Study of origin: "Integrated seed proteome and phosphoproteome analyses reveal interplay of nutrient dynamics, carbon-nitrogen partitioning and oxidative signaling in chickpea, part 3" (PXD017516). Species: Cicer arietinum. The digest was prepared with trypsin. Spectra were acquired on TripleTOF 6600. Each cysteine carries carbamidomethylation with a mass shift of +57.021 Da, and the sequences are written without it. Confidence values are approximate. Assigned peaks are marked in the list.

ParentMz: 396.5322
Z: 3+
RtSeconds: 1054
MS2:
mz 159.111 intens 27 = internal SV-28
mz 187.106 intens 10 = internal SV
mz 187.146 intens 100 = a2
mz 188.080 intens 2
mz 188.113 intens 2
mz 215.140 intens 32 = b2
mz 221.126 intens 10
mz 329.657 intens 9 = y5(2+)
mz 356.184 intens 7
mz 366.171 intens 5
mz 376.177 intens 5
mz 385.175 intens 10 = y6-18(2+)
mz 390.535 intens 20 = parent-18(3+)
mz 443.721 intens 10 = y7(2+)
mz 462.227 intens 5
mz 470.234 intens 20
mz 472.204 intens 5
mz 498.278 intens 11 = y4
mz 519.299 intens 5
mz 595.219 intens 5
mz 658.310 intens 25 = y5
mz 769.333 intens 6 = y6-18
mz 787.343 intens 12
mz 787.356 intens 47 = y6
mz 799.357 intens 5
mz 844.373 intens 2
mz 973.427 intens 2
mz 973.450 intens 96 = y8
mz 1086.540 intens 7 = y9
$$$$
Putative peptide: TLSVECSHVR, confident
Monoisotopic mass: 1186.5765 Da; Error: -1.4 ppm; Share of listed intensity explained: 82%; Cleavages seen: 6 of 9; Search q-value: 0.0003; Source protein: WD repeat-containing protein DWA2-like isoform X1 (LOC101489752, A0A1S3E6S5); Observed mass: 1186.575 Da; Order not shown by the fragments: S7-R10